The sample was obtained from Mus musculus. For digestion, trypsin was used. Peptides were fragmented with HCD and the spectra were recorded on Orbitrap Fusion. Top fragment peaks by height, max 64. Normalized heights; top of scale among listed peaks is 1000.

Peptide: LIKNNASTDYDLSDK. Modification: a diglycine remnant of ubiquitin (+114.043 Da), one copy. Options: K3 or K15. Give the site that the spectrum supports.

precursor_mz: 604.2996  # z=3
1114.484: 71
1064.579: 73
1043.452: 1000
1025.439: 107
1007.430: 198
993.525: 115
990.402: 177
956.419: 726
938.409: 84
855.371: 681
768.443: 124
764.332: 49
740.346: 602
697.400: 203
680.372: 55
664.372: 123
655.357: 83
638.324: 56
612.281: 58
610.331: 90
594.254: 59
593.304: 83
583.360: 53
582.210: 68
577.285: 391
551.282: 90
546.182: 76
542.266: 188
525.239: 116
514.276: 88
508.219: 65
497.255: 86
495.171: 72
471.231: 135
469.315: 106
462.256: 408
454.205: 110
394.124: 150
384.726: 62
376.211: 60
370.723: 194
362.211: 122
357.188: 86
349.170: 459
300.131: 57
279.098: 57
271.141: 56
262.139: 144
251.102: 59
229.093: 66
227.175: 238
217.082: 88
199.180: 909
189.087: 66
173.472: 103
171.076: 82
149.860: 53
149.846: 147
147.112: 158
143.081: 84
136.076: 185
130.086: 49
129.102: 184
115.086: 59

The modification is located at K3, i.e. LIK[+114.0429]NNASTDYDLSDK. y7 at 855.371, y8 at 956.419 and y9 at 1043.452 will fit K3 but will not fit K15.

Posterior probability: 99%
Fragment ions: 129.102 = y1-H2O, 130.086 = y1-NH3, 136.076 = imm Y, 147.112 = y1, 171.076 = int(ST-H2O), 189.087 = int(ST), 199.180 = a2, 217.082 = int(TD), 227.175 = b2, 229.093 = int(NN), 251.102 = int(DY-CO), 262.139 = y2, 279.098 = int(DY), 300.131 = int(NNA), 349.170 = y3, 357.188 = int(K[+114.0429]N), 376.211 = b6-NH3++, 384.726 = b6++, 394.124 = int(DYD), 462.256 = y4, 469.315 = b3, 471.231 = int(K[+114.0429]NN), 495.171 = int(TDYD), 542.266 = int(K[+114.0429]NNA), 577.285 = y5, 583.360 = b4, 680.372 = b5-NH3, 697.400 = b5, 740.346 = y6, 768.443 = b6, 855.371 = y7, 938.409 = y8-H2O, 956.419 = y8, 1025.439 = y9-H2O, 1043.452 = y9, 1114.484 = y10